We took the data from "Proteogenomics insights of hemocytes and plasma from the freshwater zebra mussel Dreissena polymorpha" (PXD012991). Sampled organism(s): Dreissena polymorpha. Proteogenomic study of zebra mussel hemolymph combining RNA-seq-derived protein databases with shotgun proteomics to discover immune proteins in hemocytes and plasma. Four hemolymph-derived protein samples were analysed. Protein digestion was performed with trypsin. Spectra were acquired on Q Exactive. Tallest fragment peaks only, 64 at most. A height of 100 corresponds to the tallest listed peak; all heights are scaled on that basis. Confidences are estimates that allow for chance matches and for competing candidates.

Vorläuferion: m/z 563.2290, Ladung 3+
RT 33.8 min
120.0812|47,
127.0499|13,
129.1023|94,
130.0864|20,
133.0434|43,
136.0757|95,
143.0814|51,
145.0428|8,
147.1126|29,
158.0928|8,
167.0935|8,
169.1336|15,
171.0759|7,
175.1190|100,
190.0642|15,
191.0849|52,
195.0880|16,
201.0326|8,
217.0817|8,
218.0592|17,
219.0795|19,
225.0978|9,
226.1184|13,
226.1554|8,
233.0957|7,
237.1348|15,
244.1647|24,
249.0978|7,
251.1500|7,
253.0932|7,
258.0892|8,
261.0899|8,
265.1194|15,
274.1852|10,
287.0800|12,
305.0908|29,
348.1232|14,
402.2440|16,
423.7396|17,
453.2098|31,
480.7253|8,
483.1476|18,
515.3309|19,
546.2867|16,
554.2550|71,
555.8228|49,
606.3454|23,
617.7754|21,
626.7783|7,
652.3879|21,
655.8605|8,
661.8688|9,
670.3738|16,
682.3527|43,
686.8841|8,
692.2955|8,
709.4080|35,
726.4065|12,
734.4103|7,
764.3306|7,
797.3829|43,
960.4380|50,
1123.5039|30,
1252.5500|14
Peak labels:
175.1190: y1 +R
453.2098: y3 +YD
554.2550: y4 +T
682.3527: y5 +K
797.3829: y6 +D
960.4380: y7 +Y
480.7253: y7++
1123.5039: y8 +Y
1252.5500: y9 +E
626.7783: y9++
692.2955: y10++ +M
764.3306: y12++ +GS
218.0592: b2 +C[Carbamidomethyl]G
305.0908: b3 +S
158.0928: y1-NH3
617.7754: y9-H2O++
287.0800: b3-H2O
133.0434: a1
190.0642: a2
191.0849: internal SM-CO
219.0795: internal SM
233.0957: internal ME-CO
261.0899: internal ME
265.1194: internal TY
348.1232: internal SME
136.0757: Imm-Y
Candidate: C[Carbamidomethyl]GSMEYYDKTYDR (prob. 99%)
Modified residues: carbamidomethylation on C1; Calculated mass: 1686.6654 Da; Precursor error: -0.1 ppm; Explained intensity: 52%; Bonds covered: 11 of 12; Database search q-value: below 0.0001; Protein: Eukaryotic translation initiation factor 3 subunit D (DPMN_041389, A0A9D4CZB3); Precursor neutral mass: 1686.665 Da